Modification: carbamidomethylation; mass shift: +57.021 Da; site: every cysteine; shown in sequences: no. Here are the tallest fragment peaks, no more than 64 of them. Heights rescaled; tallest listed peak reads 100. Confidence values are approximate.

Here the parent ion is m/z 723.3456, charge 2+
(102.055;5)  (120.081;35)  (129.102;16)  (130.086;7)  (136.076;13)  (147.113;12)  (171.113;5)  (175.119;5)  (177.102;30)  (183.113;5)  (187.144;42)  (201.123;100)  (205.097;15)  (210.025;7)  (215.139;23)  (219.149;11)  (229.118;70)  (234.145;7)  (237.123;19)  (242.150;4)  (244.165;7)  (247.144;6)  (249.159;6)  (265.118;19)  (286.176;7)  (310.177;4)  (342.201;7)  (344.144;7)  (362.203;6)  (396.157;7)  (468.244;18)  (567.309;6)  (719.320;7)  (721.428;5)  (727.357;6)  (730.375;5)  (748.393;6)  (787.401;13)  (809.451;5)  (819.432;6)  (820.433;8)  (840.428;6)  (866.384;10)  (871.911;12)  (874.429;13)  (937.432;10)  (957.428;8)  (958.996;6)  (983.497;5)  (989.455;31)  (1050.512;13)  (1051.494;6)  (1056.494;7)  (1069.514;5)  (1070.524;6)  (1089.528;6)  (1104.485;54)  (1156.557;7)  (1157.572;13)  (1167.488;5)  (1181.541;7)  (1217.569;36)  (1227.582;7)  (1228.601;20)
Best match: DILDDSGYVSAYK (very strong, 99%)
Modified residues: none | Intensity explained: 47% | Bonds covered: 10 of 12 | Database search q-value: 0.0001 | Protein match: Tubulin polymerization-promoting protein family member 3 (TPPP3, Q9BW30) | Neutral mass: 1444.677 Da | Cleavage: one end was not made by the enzyme | Residues the ladder does not order: D1-I2, S10-A11
Peaks accounted for: 129.102 [y1-H2O] | 130.086 [y1-NH3] | 136.076 [immonium Y] | 147.113 [y1] | 201.123 [a2] | 229.118 [b2] | 310.177 [y2] | 342.201 [b3] | 344.144 [int. LDD] | 468.244 [y4] | 567.309 [y5] | 730.375 [y6] | 787.401 [y7] | 874.429 [y8] | 989.455 [y9] | 1104.485 [y10] | 1217.569 [y11]

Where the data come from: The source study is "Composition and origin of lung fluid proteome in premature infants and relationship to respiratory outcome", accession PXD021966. Organism of origin: Homo sapiens. Recorded for this sample: material: tracheal aspirate; clinical group: intubated premature infant with lung injury. For digestion, trypsin was used. Fragmentation by HCD; spectra measured on Q Exactive.